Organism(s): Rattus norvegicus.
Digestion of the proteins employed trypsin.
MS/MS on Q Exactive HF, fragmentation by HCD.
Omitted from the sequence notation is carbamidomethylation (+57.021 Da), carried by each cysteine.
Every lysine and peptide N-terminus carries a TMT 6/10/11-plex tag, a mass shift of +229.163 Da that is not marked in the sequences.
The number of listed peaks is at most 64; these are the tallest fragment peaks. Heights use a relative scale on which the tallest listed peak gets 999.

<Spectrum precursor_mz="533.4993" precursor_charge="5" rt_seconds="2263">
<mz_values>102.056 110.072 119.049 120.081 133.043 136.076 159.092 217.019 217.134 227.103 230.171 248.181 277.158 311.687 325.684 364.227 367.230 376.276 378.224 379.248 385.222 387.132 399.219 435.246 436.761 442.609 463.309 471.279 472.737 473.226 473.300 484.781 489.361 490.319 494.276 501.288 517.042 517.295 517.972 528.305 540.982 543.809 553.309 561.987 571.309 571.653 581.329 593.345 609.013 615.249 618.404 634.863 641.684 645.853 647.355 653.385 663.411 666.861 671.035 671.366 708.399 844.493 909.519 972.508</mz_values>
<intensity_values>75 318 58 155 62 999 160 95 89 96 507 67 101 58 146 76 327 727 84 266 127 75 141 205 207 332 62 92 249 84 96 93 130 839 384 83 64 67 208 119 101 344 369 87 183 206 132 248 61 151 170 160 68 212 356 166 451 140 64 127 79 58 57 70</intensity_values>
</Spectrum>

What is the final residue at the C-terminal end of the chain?
Residue: lysine (K).

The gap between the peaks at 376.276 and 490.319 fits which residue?
Difference 114.043, in line with asparagine (N) (residue mass 114.043).

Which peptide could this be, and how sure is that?
1. LQFHNVKPECLDAYNK: 99%

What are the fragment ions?
102.056 [imm. E], 110.072 [imm. H], 120.081 [imm. F], 133.043 [imm. C(cam)], 136.076 [imm. Y], 227.103 [PE internal], 230.171 [cleaved tag], 376.276 [y1], 378.224 [b4++], 387.132 [PEC internal], 435.246 [b5++], 442.609 [b7+++], 484.781 [b6++], 490.319 [y2], 517.972 [b9+++], 609.013 [b11+++], 615.249 [PECLD internal], 647.355 [b12+++], 653.385 [y3], 663.411 [b7++], 671.035 [b13+++], 671.366 [b13+++ M+1]